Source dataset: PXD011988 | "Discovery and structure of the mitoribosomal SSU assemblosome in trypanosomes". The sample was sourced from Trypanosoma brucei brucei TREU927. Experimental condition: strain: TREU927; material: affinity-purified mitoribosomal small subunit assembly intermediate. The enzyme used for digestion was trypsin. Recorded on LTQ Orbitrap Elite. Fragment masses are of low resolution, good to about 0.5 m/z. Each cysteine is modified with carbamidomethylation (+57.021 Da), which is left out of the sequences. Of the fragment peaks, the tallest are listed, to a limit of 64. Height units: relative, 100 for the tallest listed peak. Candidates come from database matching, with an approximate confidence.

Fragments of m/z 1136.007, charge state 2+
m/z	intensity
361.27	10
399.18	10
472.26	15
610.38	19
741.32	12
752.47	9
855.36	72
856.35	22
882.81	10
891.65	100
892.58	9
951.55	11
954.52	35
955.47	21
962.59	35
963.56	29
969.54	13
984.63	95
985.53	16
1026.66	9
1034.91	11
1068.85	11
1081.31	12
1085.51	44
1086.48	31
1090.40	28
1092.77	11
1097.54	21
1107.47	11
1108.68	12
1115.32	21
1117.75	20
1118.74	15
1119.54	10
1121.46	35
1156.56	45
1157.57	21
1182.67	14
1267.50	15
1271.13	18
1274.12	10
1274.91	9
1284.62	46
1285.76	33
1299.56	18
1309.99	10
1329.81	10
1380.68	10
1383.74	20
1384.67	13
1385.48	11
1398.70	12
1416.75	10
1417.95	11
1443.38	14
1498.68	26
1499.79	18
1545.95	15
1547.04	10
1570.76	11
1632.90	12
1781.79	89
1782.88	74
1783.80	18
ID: TTTWPDADVQAMVNMYQDGK (0.99)
Molecular formula: C97H147N25O34S2; Calculated mass: 2269.9984 Da; From protein: J domain-containing protein (Tb11.01.5190, Q382H7); Residues: 257-276; Precursor neutral mass: 2269.999 Da
Assigned peaks:
891.65  y16 2+
984.63  y17 2+
1781.79  y16
1782.88  y16 isotope
855.36  y7
1284.62  y11
1156.56  y10
1085.51  y9
954.52  y8
1285.76  y11 isotope
1086.48  y9 isotope
1498.68  y13
856.35  y7 isotope
1097.54  b10-H2O
1157.57  y10 isotope
955.47  y8 isotope
1383.74  y12
610.38  y5
1299.56  b12-H2O
1499.79  y13 isotope
472.26  b4-H2O
1384.67  y12 isotope
969.54  b9-H2O
1398.70  b13-H2O
741.32  y6
1034.91  y18 2+
1417.95  b13 isotope
1416.75  b13